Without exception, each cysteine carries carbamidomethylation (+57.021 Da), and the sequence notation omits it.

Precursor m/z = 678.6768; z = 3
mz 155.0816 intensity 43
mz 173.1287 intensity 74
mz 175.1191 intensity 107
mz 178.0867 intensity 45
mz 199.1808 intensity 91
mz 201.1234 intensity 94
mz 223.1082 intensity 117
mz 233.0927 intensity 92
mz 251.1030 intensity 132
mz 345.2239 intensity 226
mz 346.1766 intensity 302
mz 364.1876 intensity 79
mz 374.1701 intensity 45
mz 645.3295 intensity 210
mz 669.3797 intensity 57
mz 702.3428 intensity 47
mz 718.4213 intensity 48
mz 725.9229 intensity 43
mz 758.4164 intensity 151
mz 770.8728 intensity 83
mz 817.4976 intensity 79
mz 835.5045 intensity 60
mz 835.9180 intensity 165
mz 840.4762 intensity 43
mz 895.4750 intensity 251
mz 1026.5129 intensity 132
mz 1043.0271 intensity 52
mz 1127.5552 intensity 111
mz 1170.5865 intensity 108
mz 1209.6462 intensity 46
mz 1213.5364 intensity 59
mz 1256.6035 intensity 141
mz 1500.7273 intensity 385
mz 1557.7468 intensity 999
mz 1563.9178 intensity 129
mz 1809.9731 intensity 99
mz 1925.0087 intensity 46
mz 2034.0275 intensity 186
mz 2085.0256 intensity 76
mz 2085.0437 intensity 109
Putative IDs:
1) YSLIGPFETMHLNADGIR [0.99]
Mods: none | Formula: C91H140N24O27S | Calculated monoisotopic mass: 2033.0040 Da | Error: +2.2 ppm | Intensity explained: 73% | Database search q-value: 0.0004 | Source protein: Lambda-crystallin homolog (NEMVEDRAFT_v1g168735, A7SBT1) | Position in protein: 236-253 | Observed mass: 2033.009 Da | Order not fixed by the main ion series: Y1-S2, N13-D15, G16-I17
Ion assignments: internal GP at 155.0816 | internal SL-CO at 173.1287 | y1 at 175.1191 | internal SL at 201.1234 | a2 at 223.1082 | b2-H2O at 233.0927 | b2 at 251.1030 | y3 at 345.2239 | b3-H2O at 346.1766 | b3 at 364.1876 | internal PFE at 374.1701 | y6 at 645.3295 | y12++ at 702.3428 | y7 at 758.4164 | y15++ at 835.9180 | y8 at 895.4750 | y9 at 1026.5129 | y10 at 1127.5552 | y11 at 1256.6035 | y13 at 1500.7273 | y14 at 1557.7468

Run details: organism=Nematostella vectensis. Digestion of the proteins employed trypsin. The peptides were measured on Q Exactive. The peak lists were processed by MaxQuant, which moves fragments of known charge to their 1+ m/z.